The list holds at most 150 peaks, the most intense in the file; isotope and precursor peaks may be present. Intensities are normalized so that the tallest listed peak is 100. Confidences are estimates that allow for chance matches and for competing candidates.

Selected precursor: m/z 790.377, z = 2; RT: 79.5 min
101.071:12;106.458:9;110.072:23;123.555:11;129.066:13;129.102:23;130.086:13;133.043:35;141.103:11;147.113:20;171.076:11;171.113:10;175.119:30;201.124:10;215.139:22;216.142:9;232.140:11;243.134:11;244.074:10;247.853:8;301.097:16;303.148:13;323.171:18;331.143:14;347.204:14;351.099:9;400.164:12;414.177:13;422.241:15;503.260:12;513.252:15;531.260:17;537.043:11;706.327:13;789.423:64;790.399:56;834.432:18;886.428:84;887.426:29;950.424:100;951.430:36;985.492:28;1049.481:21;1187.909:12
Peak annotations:
147.113: y1 +K
706.327: y7
950.424: y9 +PM(+15.99)
1049.481: y10 +V
171.113: b2 +LG
331.143: b3 +C(+57.02)
531.260: b5 +TV
129.102: y1-18
130.086: y1-17
886.428: y9-64
985.492: y10-64
414.177: b4-18
513.252: b5-18
303.148: a3
503.260: a5
101.071: Imm-Q
133.043: Imm-C(cam)
887.426: y9-64 13C
951.430: y9 13C
What it could be:
  LGC(+57.02)TVVPM(+15.99)SGGQTEK 90%
Intensity explained: 54%
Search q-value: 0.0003
Taxon: Bordetella bronchiseptica

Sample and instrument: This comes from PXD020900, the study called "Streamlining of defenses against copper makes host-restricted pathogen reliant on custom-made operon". The specimen is from Bordetella bronchiseptica. Sample details: material: cells; medium: Stainer-Scholte medium. Proteins were subjected to digestion with trypsin. MS/MS acquired on Q Exactive.